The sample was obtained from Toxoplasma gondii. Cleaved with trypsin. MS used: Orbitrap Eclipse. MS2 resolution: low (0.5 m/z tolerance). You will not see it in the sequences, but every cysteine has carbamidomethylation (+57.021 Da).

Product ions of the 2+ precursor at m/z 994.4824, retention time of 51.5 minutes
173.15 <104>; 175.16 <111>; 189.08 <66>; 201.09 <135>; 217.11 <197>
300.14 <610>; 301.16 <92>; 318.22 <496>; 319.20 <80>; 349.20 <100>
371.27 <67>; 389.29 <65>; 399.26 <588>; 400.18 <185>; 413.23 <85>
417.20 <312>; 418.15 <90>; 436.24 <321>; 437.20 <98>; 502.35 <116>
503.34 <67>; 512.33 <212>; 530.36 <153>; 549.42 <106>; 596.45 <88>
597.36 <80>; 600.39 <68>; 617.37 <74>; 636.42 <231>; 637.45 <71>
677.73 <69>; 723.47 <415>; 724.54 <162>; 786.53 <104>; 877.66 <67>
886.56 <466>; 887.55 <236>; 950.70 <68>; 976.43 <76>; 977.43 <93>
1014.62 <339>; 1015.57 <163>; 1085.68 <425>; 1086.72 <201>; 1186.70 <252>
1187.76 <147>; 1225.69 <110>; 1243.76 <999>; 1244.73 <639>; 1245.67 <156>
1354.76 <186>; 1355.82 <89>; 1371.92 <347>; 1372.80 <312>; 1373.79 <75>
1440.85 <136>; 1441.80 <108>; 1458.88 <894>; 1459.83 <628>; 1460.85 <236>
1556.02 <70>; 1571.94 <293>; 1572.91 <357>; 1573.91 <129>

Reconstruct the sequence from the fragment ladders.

Converting the precursor at m/z 994.4824 (2+) to neutral mass gives 1986.950 Da.

y series, C-terminal residue first, counted from water plus a proton (19.018):
y1 175.16: +156.14 = R
y3 349.20: +174.04 = maybe S + S
y4 436.24: +87.04 = S
y5 549.42: +113.18 = L/I
y6 636.42: +87.00 = S
y7 723.47: +87.05 = S
y8 886.56: +163.09 = Y
y9 1014.62: +128.06 = K/Q
y10 1085.68: +71.06 = A
y11 1186.70: +101.02 = T
y12 1243.76: +57.06 = G
y13 1371.92: +128.16 = K/Q
y14 1458.88: +86.96 = S
y15 1571.94: +113.06 = L/I
Going from the last y ion to the whole peptide (MH+): 416.02 = an unresolved gap

b fragments, read from the N-terminus, starting with one proton (1.007):
b2 217.11: +216.10 = tentatively D + T, or E + S, order unknown
b3 318.22: +101.11 = T
b4 417.20: +98.98 = V
b5 530.36: +113.16 = L/I
b6 617.37: +87.01 = S

These steps get as far as [216.10 Da]TVLS(K/Q)GTA(K/Q)YSSLS[174.04 Da]R, leaving the gaps open. I and L are not distinguished.

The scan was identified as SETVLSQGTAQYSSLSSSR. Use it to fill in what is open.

Gap 216.10 -> SE (216.075)
Gap 174.04 -> SS (174.064)
The peptide's calculated mass is 1986.949 Da.

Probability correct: 99%
Peak identities: y1 175.16, a2 189.08, b2 217.11, b3 318.22, y3 349.20, a4 389.29, b4-H2O 399.26, b4-H2O M+1 400.18, b4 417.20, b4 M+1 418.15, y4 436.24, y4 M+1 437.20, a5 502.35, b5-H2O 512.33, b5 530.36, y5 549.42, b6-NH3 600.39, b6 617.37, y6 636.42, y6 M+1 637.45, y7 723.47, y7 M+1 724.54, y15²⁺ 786.53, y17-H2O²⁺ 877.66, y8 886.56, y8 M+1 887.55, y9 1014.62, y9 M+1 1015.57, y10 1085.68, y10 M+1 1086.72, y11 1186.70, y11 M+1 1187.76, y12-H2O 1225.69, y12 1243.76, y12 M+1 1244.73, y13-NH3 1354.76, y13-NH3 M+1 1355.82, y13 1371.92, y13 M+1 1372.80, y14-H2O 1440.85, y14 1458.88, y14 M+1 1459.83, y15 1571.94, y15 M+1 1572.91